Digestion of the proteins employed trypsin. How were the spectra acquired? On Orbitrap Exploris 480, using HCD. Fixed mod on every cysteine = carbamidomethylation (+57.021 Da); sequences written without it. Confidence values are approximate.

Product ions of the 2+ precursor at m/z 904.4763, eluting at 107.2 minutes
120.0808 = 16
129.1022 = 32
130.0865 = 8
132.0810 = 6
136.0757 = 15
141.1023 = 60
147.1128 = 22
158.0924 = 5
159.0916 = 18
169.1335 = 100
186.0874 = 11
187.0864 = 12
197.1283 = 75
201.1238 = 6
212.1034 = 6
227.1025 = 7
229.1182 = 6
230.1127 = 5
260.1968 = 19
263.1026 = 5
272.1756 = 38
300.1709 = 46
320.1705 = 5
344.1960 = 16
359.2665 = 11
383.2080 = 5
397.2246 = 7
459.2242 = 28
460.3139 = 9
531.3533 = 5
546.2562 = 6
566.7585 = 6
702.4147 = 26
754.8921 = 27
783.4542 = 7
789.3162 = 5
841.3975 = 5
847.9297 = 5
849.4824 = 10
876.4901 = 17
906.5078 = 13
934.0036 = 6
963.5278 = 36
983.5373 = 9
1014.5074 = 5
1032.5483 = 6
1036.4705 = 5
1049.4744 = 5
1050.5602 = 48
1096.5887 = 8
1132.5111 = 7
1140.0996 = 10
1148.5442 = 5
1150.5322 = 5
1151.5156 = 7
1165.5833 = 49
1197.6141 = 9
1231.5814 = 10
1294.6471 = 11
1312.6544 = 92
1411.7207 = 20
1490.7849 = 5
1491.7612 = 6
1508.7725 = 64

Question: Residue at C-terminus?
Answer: Lysine (K).

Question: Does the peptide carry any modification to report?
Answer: The answer is no.

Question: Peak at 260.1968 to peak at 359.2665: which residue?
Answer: The residue matching the gap of 99.0697 is valine (V), residue mass 99.0684.

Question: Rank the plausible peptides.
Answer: IWPVFDSGGFGNATVLK (0.99)

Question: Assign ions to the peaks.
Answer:
y1: 147.1128
y2: 260.1968
y3: 359.2665
y4: 460.3139
y5: 531.3533
y7: 702.4147
y8: 849.4824
y9: 906.5078
y10: 963.5278
y11: 1050.5602
y12: 1165.5833
y13: 1312.6544
y14: 1411.7207
y15: 1508.7725
y15++: 754.8921
y16++: 847.9297
b2: 300.1709
b3: 397.2246
y1-H2O: 129.1022
y1-NH3: 130.0865
y11-H2O: 1032.5483
y13-H2O: 1294.6471
y15-NH3: 1491.7612
a2: 272.1756
NA-CO internal: 158.0924
PV-CO internal: 169.1335
NA internal: 186.0874
PV internal: 197.1283
TV internal: 201.1238
FD internal: 263.1026
PVF internal: 344.1960
WPV internal: 383.2080
PVFD internal: 459.2242
PVFDS internal: 546.2562
imm F: 120.0808
imm W: 159.0916

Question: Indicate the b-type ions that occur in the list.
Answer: b2 and b3.

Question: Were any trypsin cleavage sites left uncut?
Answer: No missed cleavages.

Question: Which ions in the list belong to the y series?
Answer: y1, y2, y3, y4, y5, y7, y8, y9, y10, y11, y12, y13, y14, y15 and y16.

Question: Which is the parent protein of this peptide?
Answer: Uncharacterized protein LOC113496134 (LOC113496134, A0A7E5VRY9), residues 99 to 115.